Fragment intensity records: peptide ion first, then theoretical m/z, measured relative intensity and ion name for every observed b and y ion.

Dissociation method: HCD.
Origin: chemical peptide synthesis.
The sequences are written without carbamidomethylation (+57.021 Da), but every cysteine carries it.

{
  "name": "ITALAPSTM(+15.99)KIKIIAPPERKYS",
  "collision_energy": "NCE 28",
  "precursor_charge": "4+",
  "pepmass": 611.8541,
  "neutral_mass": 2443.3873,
  "mass_to_charge": [106.050,215.139,286.176,397.208,399.260,438.732,470.297,474.251,530.793,553.309,587.335,626.689,651.382,659.040,682.719,692.915,720.413,744.092,777.775,779.405,876.457,939.529,947.495,988.056,1023.574,1024.600,1060.579,1173.663],
  "i": [3.59,34.18,23.22,1.28,5.99,31.10,5.28,4.87,3.00,1.73,3.96,3.91,1.88,100.00,52.93,1.62,19.26,44.41,24.18,8.33,33.11,1.84,8.84,21.28,6.20,3.11,4.93,1.41],
  "assignment": ["y1+","b2+","b3+","y3+","b4+","y7++","b5+","y8++","y9++","y4+","y10++","y16+++","y11++","y17+++","y18+++","b13++","y19+++","y20+++","y21+++","y6+","y7+","y16++","y8+","y17++","y18++","b19++","y9+","y10+"]
}

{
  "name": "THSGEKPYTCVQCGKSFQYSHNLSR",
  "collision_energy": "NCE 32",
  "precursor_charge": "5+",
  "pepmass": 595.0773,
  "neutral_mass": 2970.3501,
  "mass_to_charge": [175.119,239.114,262.151,313.672,326.146,357.188,375.235,438.720,489.278,502.749,512.210,571.271,576.283,581.253,604.293,619.799,626.337,630.788,640.305,657.637,691.319,694.817,712.357,713.369,745.674,778.025,792.373,856.402,876.432,905.936,1036.475,1151.559,1238.591],
  "i": [11.15,100.00,9.27,20.59,10.16,13.54,17.94,5.85,49.73,4.29,11.24,18.24,8.97,11.63,5.76,26.39,32.28,5.43,10.97,9.74,19.87,7.00,15.16,34.91,10.25,30.03,35.86,16.49,20.21,9.89,11.55,7.31,6.84],
  "assignment": ["y1+","b2+","y2+","y5++","b3+","y6++","y3+","y7++","y4+","y8++","b5+","y14+++","y9++","b10++","y15+++","y10++","y5+","b11++","b6+","y16+++","y17+++","b12++","y12++","y6+","y18+++","y19+++","y13++","y14++","y7+","y15++","y17++","y9+","y10+"]
}

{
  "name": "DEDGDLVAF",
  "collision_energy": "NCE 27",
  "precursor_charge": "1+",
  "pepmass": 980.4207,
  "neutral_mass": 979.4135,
  "mass_to_charge": [166.086,237.123,245.077,336.192,360.104,417.125,449.276,532.152,645.236,744.305,815.342],
  "i": [3.12,6.02,24.04,2.28,13.20,20.00,2.81,86.43,100.00,57.42,19.68],
  "assignment": ["y1+","y2+","b2+","y3+","b3+","b4+","y4+","b5+","b6+","b7+","b8+"]
}

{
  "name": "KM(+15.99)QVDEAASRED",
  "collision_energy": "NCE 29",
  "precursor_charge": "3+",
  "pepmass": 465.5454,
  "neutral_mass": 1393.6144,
  "mass_to_charge": [134.045,253.614,276.138,289.132,309.649,324.651,374.171,404.196,409.689,419.188,503.265,506.221,560.249,566.774,577.258,618.292,631.296,648.295,747.334,777.337,818.371,892.364],
  "i": [9.80,0.96,2.73,9.39,6.74,4.81,7.18,10.85,1.42,7.70,15.88,71.04,1.70,1.46,100.00,25.98,1.90,40.87,39.26,10.87,11.74,2.87],
  "assignment": ["y1+","y4++","b2+","y5++","b5++","y6++","b6++","b3+","b7++","y3+","b4+","y4+","y10++","b10++","y5+","b5+","b11++","y6+","b6+","y7+","b7+","y8+"]
}

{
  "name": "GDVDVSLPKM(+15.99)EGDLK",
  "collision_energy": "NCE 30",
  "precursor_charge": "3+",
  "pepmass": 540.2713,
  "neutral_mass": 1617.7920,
  "mass_to_charge": [147.113,173.056,188.116,260.197,272.124,387.151,418.713,432.245,467.239,486.219,523.781,561.288,567.297,616.831,674.345,708.323,723.879,836.418,933.471,1046.555,1133.587,1187.561],
  "i": [18.14,24.24,1.27,55.62,10.71,11.60,1.54,4.73,60.16,2.80,13.20,4.55,45.61,47.19,100.00,6.55,46.24,4.88,59.13,4.89,7.30,2.81],
  "assignment": ["y1+","b2+","y3++","y2+","b3+","b4+","y7++","y4+","y8++","b5+","y9++","y5+","y10++","y11++","y12++","y6+","y13++","y7+","y8+","y9+","y10+","b11+"]
}

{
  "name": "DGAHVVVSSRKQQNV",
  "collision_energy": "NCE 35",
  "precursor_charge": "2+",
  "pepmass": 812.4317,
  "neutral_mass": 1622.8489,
  "mass_to_charge": [381.152,480.220,579.289,632.841,678.357,690.889,696.871,726.408,753.892,754.918,859.474,946.506,1045.575,1136.617,1144.643,1243.712],
  "i": [100.00,71.00,37.65,6.80,15.52,30.83,12.09,6.30,11.60,28.20,10.94,42.29,57.86,4.75,93.90,41.38],
  "assignment": ["b4+","b5+","b6+","b12++","b7+","y12++","b13++","y13++","b14++","y14++","y7+","y8+","y9+","b11+","y10+","y11+"]
}

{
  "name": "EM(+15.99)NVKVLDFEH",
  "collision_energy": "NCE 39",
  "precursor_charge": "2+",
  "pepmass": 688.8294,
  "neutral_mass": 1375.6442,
  "mass_to_charge": [156.077,277.085,285.119,380.187,391.128,432.188,490.197,493.769,547.215,550.790,660.299,717.360,759.367,830.444,887.462,945.471,986.531,1100.573],
  "i": [100.00,11.43,9.06,4.37,6.72,8.13,2.45,0.28,5.49,0.30,5.83,0.78,4.23,0.28,4.24,0.47,0.74,0.45],
  "assignment": ["y1+","b2+","y2+","y6++","b3+","y3+","b4+","y8++","y4+","y9++","y5+","b6+","y6+","b7+","y7+","b8+","y8+","y9+"]
}

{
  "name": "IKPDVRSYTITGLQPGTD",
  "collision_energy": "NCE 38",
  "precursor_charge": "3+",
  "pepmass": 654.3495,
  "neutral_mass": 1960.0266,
  "mass_to_charge": [134.045,235.092,242.186,292.114,389.167,480.269,530.793,666.370,709.436,796.468,959.531,1060.579,1173.663,1331.732,1444.816],
  "i": [17.80,25.54,8.15,9.53,100.00,5.14,13.07,12.16,6.23,3.69,4.65,7.74,3.72,13.89,3.07],
  "assignment": ["y1+","y2+","b2+","y3+","y4+","b8++","b9++","b12++","b6+","b7+","b8+","b9+","b10+","b12+","b13+"]
}

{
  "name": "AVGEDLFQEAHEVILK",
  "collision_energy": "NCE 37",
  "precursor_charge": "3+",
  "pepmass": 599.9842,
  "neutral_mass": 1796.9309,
  "mass_to_charge": [147.113,171.113,187.144,228.134,260.197,373.281,472.349,601.392,607.332,721.388,738.451,809.488,938.531,1066.589,1213.658],
  "i": [100.00,92.97,10.61,32.47,86.08,26.51,13.83,22.83,18.59,21.57,35.82,29.32,38.01,35.45,22.01],
  "assignment": ["y1+","b2+","y3++","b3+","y2+","y3+","y4+","y5+","y10++","y12++","y6+","y7+","y8+","y9+","y10+"]
}

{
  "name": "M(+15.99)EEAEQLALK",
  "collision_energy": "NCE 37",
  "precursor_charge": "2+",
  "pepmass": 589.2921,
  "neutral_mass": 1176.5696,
  "mass_to_charge": [147.113,260.197,277.085,331.234,406.128,444.318,477.165,572.377,606.208,701.419,734.266,772.456,847.350,901.499,1030.542],
  "i": [100.00,77.83,64.70,86.18,50.83,54.64,9.95,38.75,9.12,44.14,9.66,79.54,2.96,46.22,12.66],
  "assignment": ["y1+","y2+","b2+","y3+","b3+","y4+","b4+","y5+","b5+","y6+","b6+","y7+","b7+","y8+","y9+"]
}